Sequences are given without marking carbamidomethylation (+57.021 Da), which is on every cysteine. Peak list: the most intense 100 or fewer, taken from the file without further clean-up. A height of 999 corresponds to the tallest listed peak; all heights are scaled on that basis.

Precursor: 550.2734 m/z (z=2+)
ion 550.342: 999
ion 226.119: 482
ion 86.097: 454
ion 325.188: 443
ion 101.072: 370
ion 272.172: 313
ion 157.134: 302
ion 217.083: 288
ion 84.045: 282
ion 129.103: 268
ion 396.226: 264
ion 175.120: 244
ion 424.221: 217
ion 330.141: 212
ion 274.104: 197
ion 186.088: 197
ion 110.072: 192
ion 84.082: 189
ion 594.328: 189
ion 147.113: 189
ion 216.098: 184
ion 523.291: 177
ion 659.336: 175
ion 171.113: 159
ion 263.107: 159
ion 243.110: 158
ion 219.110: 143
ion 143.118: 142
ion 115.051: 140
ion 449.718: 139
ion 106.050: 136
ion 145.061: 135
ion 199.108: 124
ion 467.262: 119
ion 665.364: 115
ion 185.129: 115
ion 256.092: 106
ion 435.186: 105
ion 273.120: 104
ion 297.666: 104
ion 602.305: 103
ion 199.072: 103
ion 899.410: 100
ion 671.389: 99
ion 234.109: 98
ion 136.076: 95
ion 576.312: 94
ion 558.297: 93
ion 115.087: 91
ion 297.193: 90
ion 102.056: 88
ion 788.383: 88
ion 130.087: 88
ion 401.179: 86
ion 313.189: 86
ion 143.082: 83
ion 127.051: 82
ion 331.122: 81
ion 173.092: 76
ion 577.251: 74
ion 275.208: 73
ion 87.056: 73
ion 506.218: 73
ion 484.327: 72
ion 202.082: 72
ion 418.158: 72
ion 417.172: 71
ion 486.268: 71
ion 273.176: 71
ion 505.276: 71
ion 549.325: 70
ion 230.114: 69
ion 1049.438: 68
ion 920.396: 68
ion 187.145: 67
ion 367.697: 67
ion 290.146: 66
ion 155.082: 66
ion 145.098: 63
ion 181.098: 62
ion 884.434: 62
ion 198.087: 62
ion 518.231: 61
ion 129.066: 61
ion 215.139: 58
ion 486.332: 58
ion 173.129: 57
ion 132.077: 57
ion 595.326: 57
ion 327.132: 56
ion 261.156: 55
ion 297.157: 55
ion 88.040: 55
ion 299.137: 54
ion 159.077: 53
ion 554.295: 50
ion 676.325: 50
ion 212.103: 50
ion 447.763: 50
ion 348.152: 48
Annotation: [(106.050, "y1"), (234.109, "y2"), (348.152, "y4"), (435.186, "y5"), (506.218, "y6"), (577.251, "y7"), (676.325, "y8"), (199.108, "b2"), (424.221, "b4"), (523.291, "b5"), (594.328, "b6"), (665.364, "b7"), (88.040, "y1-H2O"), (216.098, "y2-H2O"), (217.083, "y2-NH3"), (273.120, "y3-H2O"), (274.104, "y3-NH3"), (330.141, "y4-H2O"), (331.122, "y4-NH3"), (417.172, "y5-H2O"), (418.158, "y5-NH3"), (181.098, "b2-H2O"), (505.276, "b5-H2O"), (576.312, "b6-H2O"), (171.113, "a2"), (396.226, "a4"), (202.082, "int(SGG)"), (212.103, "int(AAS-H2O)"), (230.114, "int(AAS)"), (243.110, "int(GGQ)"), (325.188, "int(PQV)"), (467.262, "int(PQVAA)"), (554.295, "int(PQVAAS)"), (84.045, "imm(Q-NH3)"), (101.072, "imm(Q)"), (595.326, "b6 M+1")]
Call: PTPQVAASGGQS
Match confidence: 0.99
PTMs: none
Elemental formula: C45H74N14O18
Precursor error: +1.5 ppm
Matched intensity: 37%
Backbone bonds with an ion: 8 of 11
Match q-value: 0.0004
From protein: Serine/threonine-protein phosphatase 2A 56 kDa regulatory subunit beta isoform (Ppp2r5b, Q6PD28)
Position in protein: 486-497
Species: Mus musculus
Neutral mass: 1098.532 Da
Order not fixed by the main ion series: P1-T2, P3-Q4

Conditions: The sample is from Mus musculus. Recorded for this sample: material: whole brain; genotype: wild type (Grb2 fl/fl control). The sample was digested using trypsin. These are HCD spectra acquired on Q Exactive Plus.